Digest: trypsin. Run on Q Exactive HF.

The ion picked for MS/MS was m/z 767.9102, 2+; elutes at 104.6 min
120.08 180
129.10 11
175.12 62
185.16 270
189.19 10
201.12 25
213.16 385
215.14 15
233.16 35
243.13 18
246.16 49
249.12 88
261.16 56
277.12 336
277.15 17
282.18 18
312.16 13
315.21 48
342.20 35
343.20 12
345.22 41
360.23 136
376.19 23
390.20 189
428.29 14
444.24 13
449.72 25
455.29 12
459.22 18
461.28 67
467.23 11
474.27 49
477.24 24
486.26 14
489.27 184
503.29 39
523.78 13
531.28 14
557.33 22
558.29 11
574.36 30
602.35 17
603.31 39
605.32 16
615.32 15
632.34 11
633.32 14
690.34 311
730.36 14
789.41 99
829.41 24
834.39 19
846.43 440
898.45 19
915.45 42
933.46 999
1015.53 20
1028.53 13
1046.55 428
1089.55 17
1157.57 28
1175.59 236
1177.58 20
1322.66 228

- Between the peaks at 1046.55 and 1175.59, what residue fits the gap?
  Gap: 129.04 | Match: glutamate (E) | Residue mass: 129.04

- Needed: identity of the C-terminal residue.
  Arginine (R)

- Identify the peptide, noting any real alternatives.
  VLFEISGVSEEVAR
Certainty: 0.99

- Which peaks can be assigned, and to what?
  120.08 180 F immonium
129.10 11 ?
175.12 62 y(1)
185.16 270 a(2)
189.19 10 ?
201.12 25 IS internal
213.16 385 b(2)
215.14 15 EI-CO internal
233.16 35 LF-CO internal
243.13 18 EI internal
246.16 49 y(2)
249.12 88 FE-CO internal
261.16 56 LF internal
277.12 336 FE internal
277.15 17 ?
282.18 18 ?
312.16 13 ?
315.21 48 ?
342.20 35 ?
343.20 12 ?
345.22 41 y(3)
360.23 136 b(3)
376.19 23 ?
390.20 189 LFE internal
428.29 14 ?
444.24 13 ?
449.72 25 ?
455.29 12 ?
459.22 18 ?
461.28 67 a(4)
467.23 11 ?
474.27 49 y(4)
477.24 24 FEIS internal
486.26 14 ?
489.27 184 b(4)
503.29 39 LFEI internal
523.78 13 y(10)++
531.28 14 ?
557.33 22 ?
558.29 11 ?
574.36 30 a(5)
602.35 17 b(5)
603.31 39 y(5)
605.32 16 ?
615.32 15 ?
632.34 11 ?
633.32 14 ?
690.34 311 y(6)
730.36 14 ?
789.41 99 y(7)
829.41 24 ?
834.39 19 ?
846.43 440 y(8)
898.45 19 ?
915.45 42 y(9)-H2O
933.46 999 y(9)
1015.53 20 ?
1028.53 13 y(10)-H2O
1046.55 428 y(10)
1089.55 17 ?
1157.57 28 y(11)-H2O
1175.59 236 y(11)
1177.58 20 ?
1322.66 228 y(12)

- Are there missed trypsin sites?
  Zero missed sites.

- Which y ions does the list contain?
  y1, y2, y3, y4, y5, y6, y7, y8, y9, y10, y11 and y12.

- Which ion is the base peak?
  m/z 933.46: y(9), the last 9 residues (SGVSEEVAR), charge 1+.

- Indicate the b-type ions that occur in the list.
  b2, b3, b4 and b5.